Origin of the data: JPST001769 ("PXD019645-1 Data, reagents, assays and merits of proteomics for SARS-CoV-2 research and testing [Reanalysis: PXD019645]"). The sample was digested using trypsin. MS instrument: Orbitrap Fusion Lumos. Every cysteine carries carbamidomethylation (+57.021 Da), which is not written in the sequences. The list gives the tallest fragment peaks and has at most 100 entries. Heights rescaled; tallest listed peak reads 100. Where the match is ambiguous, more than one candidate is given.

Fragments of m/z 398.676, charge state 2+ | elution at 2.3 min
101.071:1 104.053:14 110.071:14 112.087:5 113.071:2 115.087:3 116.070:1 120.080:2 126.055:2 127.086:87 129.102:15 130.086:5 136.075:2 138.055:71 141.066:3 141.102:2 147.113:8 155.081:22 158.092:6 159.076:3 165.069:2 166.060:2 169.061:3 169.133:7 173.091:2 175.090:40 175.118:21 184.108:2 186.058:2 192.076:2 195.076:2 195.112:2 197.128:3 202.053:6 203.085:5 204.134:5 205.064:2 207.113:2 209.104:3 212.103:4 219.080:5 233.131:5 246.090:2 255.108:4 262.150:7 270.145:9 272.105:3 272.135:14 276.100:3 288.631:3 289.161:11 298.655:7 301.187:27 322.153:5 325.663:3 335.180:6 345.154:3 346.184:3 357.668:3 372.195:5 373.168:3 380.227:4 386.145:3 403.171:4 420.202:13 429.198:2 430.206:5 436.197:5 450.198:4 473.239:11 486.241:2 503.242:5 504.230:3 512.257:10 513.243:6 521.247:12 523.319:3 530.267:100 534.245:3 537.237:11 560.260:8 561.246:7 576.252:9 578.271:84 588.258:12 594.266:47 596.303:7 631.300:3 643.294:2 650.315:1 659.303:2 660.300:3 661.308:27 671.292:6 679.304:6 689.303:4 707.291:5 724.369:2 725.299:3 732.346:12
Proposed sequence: AM[Oxidation]GTMNR
Posterior probability: 99%
Formula: C29H53N11O11S2; Calculated monoisotopic mass: 795.3367 Da; Neutral mass: 795.337 Da; Order taken from the database: none
Annotation:
y1	175.118
y2	289.161
y3	420.202
y4	521.247
y5	578.271
y6	725.299
b2	219.080
b3	276.100
y1-NH3	158.092
y2-NH3	272.135
y3-NH3	403.171
y4-H2O	503.242
y5-H2O	560.260
y5-NH3	561.246
y6-CH4SO	661.308
y6-H2O	707.291
b2-CH4SO	155.081
b3-CH4SO	212.103
Imm-M	104.053
Imm-R-NH3	112.087